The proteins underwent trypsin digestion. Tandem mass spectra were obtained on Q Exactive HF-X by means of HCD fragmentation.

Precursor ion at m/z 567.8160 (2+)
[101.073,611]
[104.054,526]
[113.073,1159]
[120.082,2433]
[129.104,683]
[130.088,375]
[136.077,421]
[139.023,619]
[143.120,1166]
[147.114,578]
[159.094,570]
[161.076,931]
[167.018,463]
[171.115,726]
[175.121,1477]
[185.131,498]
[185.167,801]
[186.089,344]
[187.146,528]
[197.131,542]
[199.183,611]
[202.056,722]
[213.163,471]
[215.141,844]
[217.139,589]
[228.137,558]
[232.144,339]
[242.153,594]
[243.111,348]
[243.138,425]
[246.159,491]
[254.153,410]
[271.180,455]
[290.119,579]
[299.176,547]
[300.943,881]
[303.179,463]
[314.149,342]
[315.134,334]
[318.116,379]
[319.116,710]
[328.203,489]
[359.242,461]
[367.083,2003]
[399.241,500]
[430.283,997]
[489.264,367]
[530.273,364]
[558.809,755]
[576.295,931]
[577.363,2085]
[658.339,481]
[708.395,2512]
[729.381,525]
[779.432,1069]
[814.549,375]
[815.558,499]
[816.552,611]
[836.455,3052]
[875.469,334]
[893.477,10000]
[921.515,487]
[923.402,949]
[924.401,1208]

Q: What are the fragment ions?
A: 175.121: y1 | 246.159: y2 | 359.242: y3 | 430.283: y4 | 708.395: y6 | 779.432: y7 | 836.455: y8 | 893.477: y9 | 242.153: b3 | 299.176: b4 | 101.073: a2 | 271.180: a4 | 558.809: p-H2O(2+) | 143.120: int(GI-CO) | 171.115: int(GI) | 185.131: int(AL) | 186.089: int(GGA) | 228.137: int(GIG) | 104.054: Imm-M | 120.082: Imm-F

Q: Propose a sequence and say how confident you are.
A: AGIGGAMFALAR (very high)

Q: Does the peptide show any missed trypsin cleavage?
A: Zero.

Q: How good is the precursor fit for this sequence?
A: The error is +14.0 ppm relative to the theoretical m/z of 567.8081.

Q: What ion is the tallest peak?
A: The signal at m/z 893.477 corresponds to y9, namely the last 9 residues (GGAMFALAR), charge 1+.

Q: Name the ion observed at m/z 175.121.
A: The identity of the m/z 175.121 peak is y1: the last residue (R), charge 1+.